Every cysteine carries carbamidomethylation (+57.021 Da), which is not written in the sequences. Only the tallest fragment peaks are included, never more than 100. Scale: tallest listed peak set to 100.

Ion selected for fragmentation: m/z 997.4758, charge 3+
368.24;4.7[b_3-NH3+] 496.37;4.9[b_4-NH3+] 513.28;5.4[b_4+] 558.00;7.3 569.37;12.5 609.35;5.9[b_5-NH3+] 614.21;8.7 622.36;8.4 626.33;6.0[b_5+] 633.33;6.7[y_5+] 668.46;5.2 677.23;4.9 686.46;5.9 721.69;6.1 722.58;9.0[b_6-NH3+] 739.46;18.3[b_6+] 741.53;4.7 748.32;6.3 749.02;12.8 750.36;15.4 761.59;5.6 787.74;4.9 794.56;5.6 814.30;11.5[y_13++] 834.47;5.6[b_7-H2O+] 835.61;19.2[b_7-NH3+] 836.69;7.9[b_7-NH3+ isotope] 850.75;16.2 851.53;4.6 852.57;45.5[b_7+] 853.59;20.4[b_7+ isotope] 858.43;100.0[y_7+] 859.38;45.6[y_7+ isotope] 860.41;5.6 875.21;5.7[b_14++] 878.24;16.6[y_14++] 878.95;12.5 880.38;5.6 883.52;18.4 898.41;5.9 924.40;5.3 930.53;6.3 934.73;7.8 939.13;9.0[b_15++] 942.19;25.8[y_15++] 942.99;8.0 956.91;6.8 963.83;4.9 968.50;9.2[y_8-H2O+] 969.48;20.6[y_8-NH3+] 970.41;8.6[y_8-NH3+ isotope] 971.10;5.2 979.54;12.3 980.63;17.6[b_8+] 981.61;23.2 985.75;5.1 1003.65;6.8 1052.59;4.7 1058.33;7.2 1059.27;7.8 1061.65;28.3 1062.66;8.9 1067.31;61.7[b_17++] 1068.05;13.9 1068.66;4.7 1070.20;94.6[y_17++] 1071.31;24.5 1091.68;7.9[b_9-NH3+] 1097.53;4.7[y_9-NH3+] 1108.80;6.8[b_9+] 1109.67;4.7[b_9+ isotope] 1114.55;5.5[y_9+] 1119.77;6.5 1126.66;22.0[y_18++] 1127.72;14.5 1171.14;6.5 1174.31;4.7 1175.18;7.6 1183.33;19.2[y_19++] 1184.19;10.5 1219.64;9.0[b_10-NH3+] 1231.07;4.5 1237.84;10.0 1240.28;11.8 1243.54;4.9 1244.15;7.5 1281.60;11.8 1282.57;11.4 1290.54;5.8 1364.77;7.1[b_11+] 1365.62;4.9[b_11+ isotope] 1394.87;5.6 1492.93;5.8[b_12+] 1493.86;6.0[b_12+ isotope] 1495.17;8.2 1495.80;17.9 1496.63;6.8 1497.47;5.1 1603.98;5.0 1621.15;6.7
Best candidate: QQQQLLIQQQQQQQQQQPQQN(deam)HM(ox)S, possible / QQQQLLIQQQQQQQQQQPQQ(deam)NHM(ox)S, unlikely / QQQQLLIQQQQQQQQQQPQ(deam)QNHM(ox)S, unlikely
Same sequence; the site is what is uncertain.
From protein: Protein lin-7 homolog A (Lin7a, Q8JZS0) | Location: 210-233 | Organism: Mus musculus | Measured neutral mass: 2989.406 Da

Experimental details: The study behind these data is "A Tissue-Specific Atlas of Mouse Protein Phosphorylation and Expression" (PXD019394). Sample: Mus musculus. Experimental condition: run type: fraction series; material: brain; extract: whole proteome, in-gel tryptic digest; fraction: 10. The proteins underwent trypsin digestion. The instrument was LTQ Orbitrap, and the fragmentation method was CID. Expect fragment mass errors of up to 0.5 m/z.